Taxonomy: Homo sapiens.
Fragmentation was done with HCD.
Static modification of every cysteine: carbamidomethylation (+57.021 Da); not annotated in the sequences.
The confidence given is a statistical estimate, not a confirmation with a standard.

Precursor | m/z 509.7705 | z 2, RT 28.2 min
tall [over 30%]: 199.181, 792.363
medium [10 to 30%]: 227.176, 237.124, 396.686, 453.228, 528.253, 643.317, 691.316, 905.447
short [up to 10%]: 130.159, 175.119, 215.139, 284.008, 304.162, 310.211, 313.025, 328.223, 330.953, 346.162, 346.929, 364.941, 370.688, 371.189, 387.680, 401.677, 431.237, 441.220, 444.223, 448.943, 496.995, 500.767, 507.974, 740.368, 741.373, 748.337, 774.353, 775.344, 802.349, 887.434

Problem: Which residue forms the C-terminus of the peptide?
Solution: Arginine, i.e. R.

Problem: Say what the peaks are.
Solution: 175.119 is y1+, 304.162 is y2+, 441.220 is y3+, 528.253 is y4+, 691.316 is y5+, 346.162 is y5++, 792.363 is y6+, 396.686 is y6++, 905.447 is y7+, 453.228 is y7++, 227.176 is b2+, 328.223 is b3+, 774.353 is y6-H2O+, 775.344 is y6-NH3+, 387.680 is y6-H2O++, 887.434 is y7-H2O+, 444.223 is y7-H2O++, 310.211 is b3-H2O+, 199.181 is a2+, 500.767 is p-H2O++, 215.139 is internal-LT

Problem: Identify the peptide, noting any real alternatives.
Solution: ILTYSHER, 0.99